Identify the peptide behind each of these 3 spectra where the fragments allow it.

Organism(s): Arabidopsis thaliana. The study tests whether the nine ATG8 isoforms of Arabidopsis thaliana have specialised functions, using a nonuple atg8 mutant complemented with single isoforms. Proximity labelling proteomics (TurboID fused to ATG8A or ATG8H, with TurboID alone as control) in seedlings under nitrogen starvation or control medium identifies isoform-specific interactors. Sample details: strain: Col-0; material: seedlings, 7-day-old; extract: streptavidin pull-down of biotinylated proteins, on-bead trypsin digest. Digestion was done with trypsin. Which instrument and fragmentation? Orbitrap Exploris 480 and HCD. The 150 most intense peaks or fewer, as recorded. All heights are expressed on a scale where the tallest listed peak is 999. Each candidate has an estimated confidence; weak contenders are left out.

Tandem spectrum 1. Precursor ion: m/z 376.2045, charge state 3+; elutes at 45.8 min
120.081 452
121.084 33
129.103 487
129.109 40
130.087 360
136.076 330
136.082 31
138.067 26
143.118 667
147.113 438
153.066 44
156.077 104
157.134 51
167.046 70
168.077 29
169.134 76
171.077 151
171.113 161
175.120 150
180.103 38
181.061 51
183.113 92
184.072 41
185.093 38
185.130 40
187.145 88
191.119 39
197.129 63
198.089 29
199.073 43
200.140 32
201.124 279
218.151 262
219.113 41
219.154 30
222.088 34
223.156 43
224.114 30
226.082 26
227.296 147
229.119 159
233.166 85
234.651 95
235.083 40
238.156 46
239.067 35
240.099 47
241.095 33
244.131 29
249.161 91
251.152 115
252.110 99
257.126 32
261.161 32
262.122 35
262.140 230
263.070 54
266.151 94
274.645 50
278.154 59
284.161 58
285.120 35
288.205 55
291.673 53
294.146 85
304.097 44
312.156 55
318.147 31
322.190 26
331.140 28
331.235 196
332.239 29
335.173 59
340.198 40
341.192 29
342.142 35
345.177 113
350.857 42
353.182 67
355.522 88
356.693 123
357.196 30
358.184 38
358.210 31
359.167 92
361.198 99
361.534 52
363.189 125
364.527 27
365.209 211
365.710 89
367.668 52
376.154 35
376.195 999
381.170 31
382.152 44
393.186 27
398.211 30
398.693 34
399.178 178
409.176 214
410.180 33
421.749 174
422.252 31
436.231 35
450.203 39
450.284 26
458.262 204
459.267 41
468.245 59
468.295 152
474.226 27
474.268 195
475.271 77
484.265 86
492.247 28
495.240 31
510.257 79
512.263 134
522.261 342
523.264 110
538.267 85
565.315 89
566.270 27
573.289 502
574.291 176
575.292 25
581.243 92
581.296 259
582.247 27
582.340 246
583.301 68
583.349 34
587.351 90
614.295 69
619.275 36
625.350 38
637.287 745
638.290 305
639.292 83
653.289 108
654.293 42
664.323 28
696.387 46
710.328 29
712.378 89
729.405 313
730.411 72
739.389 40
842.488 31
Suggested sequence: NS[Dehydrated]TLFNHLAK (confidence 60%); or NST[Dehydrated]LFNHLAK (confidence 25%)
Positional isomers that this scan does not fully resolve.
Peak annotations, taking the likeliest candidate: y1-H2O = 129.103, imm(F) = 120.081, y1 = 147.113, y1-NH3 = 130.087, y6 = 729.405, y2-NH3 = 201.124, y2 = 218.151, y5 = 582.340, y6(2+) = 365.209, y3 = 331.235, int(FNH) = 399.178, y7(2+) = 421.749, y4 = 468.295, int(LFNH) = 512.263, y6-NH3(2+) = 356.693, a2 = 156.077, y4(2+) = 234.651, int(S[Dehydrated]TL-H2O) = 266.151, y6-NH3 = 712.378, y5-NH3 = 565.315, y6(2+) M+1 = 365.710, y6 M+1 = 730.411, b2-NH3 = 167.046, int(S[Dehydrated]TL) = 284.161, y5(2+) = 291.673, b2 = 184.072, b3 = 285.120, int(NHLA) = 436.231, b7(2+) = 398.693, y5 M+1 = 583.349, imm(F) M+1 = 121.084, y2-H2O = 200.140, a3 = 257.126, y7(2+) M+1 = 422.252, y7 = 842.488, y2 M+1 = 219.154, y6-NH3(2+) M+1 = 357.196, y3 M+1 = 332.239, int(HLA) = 322.190, y4-H2O = 450.284

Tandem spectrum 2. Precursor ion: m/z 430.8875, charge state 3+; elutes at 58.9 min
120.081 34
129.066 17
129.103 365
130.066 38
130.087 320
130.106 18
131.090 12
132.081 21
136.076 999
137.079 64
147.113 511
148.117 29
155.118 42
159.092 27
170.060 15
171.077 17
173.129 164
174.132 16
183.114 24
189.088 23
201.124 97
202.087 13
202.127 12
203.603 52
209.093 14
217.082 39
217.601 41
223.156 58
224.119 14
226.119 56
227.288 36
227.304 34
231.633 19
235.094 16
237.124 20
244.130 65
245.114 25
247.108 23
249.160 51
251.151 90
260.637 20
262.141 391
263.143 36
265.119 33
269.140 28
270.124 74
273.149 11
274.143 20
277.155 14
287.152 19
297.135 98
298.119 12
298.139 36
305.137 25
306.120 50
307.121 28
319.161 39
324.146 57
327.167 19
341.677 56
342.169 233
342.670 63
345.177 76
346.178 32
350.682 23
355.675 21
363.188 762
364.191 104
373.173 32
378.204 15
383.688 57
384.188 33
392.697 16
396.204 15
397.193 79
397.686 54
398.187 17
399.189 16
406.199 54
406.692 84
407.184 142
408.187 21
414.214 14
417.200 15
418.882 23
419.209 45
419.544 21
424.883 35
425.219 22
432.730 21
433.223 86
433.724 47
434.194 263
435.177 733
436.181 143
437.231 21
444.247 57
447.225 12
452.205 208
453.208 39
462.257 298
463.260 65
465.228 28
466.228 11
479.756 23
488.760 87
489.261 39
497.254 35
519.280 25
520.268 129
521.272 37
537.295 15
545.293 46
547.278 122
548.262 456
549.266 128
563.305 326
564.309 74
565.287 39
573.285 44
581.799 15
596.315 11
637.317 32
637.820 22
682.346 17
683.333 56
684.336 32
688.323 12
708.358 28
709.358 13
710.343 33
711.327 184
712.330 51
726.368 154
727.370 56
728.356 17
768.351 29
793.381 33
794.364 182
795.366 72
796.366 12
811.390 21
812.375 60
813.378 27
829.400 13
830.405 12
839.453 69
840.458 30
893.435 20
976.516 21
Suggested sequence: QWHLYTVTDK (confidence 99%)
Peak annotations: imm(Y) = 136.076, y3 = 363.188, b3-NH3 = 435.177, y1 = 147.113, b4-NH3 = 548.262, y2 = 262.141, y1-H2O = 129.103, y5 = 563.305, y1-NH3 = 130.087, y4 = 462.257, b3-H2O = 434.194, b3 = 452.205, b5-NH3 = 711.327, int(TV-CO) = 173.129, y6 = 726.368, b3-NH3 M+1 = 436.181, b4-NH3 M+1 = 549.266, b4-H2O = 547.278, y3 M+1 = 364.191, b2-H2O = 297.135, int(TV) = 201.124, int(HL) = 251.151, y8(2+) = 488.760, b6-NH3(2+) = 406.692, y3-H2O = 345.177, y5 M+1 = 564.309, y7 = 839.453, y4 M+1 = 463.260, y2-H2O = 244.130, imm(Y) M+1 = 137.079, b6-NH3 = 812.375, int(HL-CO) = 223.156, y4-H2O = 444.247, int(WH) = 324.146, y6 M+1 = 727.370, b6-H2O(2+) = 406.199, b5-NH3 M+1 = 712.330, int(LY-CO) = 249.160, y5-H2O = 545.293, y9-NH3(2+) = 573.285, b3-H2O(2+) = 217.601, int(TD) = 217.082, b3 M+1 = 453.208, y8(2+) M+1 = 489.261, b4 = 565.287, y2 M+1 = 263.143, b2-H2O M+1 = 298.139, precursor-H2O(3+) = 424.883, int(YT) = 265.119, b5-H2O = 710.343, y3-H2O M+1 = 346.178, y7 M+1 = 840.458, y1 M+1 = 148.117, y6-H2O = 708.358, b6-NH3 M+1 = 813.378, imm(W) = 159.092, y2-NH3 = 245.114, int(TV-H2O) = 183.114, int(TD-CO) = 189.088, y8-H2O(2+) = 479.756, int(YT-H2O) = 247.108, precursor-H2O(3+) M+1 = 425.219, int(WHL) = 437.231, b5-H2O(2+) = 355.675, y8 = 976.516, b6-H2O = 811.390, int(YT-CO) = 237.124, b4-H2O(2+) = 274.143, a2 = 287.152, y4(2+) = 231.633, y1-H2O M+1 = 130.106, b5 = 728.356, int(TV-CO) M+1 = 174.132, int(LYT) = 378.204, a4 = 537.295, int(TVTD) = 417.200, y9(2+) = 581.799, int(LY) = 277.155, int(HLY) = 414.214, b6 = 829.400, y6-H2O M+1 = 709.358, b6 M+1 = 830.405, y1-NH3 M+1 = 131.090, int(TV) M+1 = 202.127, b2-NH3 = 298.119, y5-H2O(2+) = 273.149

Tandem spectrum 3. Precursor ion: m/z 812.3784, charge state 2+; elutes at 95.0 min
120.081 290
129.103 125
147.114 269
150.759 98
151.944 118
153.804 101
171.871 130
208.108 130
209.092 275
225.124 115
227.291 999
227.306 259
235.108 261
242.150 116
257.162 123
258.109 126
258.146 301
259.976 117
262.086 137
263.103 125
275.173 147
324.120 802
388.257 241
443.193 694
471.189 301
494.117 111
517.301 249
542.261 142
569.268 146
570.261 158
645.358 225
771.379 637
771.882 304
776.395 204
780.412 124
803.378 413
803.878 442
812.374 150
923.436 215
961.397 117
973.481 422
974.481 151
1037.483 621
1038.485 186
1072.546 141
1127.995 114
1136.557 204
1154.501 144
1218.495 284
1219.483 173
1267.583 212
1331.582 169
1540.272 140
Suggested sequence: QPDFVNM[Oxidation]MQEIQK (confidence 90%); or QPDFVNMM[Oxidation]QEIQK (confidence 5%)
Positional isomers that this scan does not fully resolve.
Peak annotations, taking the likeliest candidate: b3-NH3 = 324.120, y8 = 1037.483, precursor-H2O(2+) M+1 = 803.878, y8-CH4SO = 973.481, precursor-H2O(2+) = 803.378, y2-NH3 = 258.146, b4-NH3 = 471.189, imm(F) = 120.081, b10-H2O = 1218.495, b2-NH3 = 209.092, y1 = 147.114, int(DF-CO) = 235.108, y4 = 517.301, y3 = 388.257, y5 = 645.358, y7 = 923.436, y9 = 1136.557, y6 = 776.395, y8 M+1 = 1038.485, b10-NH3 = 1219.483, b11-H2O = 1331.582, b5-NH3 = 570.261, y8-CH4SO M+1 = 974.481, y2 = 275.173, b5-H2O = 569.268, y9-CH4SO = 1072.546, int(NM[Oxidation]) = 262.086, b2-H2O = 208.108, int(QE) = 258.109, int(DF) = 263.103, y1-H2O = 129.103, y2-H2O = 257.162, b8-H2O = 961.397, int(IQ) = 242.150